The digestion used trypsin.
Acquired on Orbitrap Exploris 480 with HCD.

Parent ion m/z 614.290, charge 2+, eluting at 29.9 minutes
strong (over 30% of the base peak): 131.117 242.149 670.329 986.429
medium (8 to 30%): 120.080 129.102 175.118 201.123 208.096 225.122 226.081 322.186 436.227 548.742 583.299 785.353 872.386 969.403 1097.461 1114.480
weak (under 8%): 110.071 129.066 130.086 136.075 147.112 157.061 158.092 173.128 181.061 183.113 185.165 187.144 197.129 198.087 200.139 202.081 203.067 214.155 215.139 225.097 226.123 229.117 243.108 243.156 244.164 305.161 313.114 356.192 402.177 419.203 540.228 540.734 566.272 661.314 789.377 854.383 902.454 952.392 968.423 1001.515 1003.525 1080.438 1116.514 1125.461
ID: IQNSDSFNFR, probability 0.99
Modified residues: none | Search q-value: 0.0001 | Residues the ladder does not order: none
Assigned peaks: 120.080: immonium F | 158.092: y1-NH3 | 175.118: y1 | 202.081: internal NS | 203.067: internal SD | 214.155: a2 | 225.122: b2-NH3 | 226.123: b2-NH3 isotope | 242.149: b2 | 243.108: internal QN | 305.161: y2-NH3 | 322.186: y2 | 356.192: b3 | 419.203: y3-NH3 | 436.227: y3 | 548.742: y9-H2O++ | 566.272: y4-NH3 | 583.299: y4 | 670.329: y5 | 785.353: y6 | 854.383: y7-H2O | 872.386: y7 | 968.423: y8-H2O | 969.403: y8-NH3 | 986.429: y8 | 1097.461: y9-NH3 | 1114.480: y9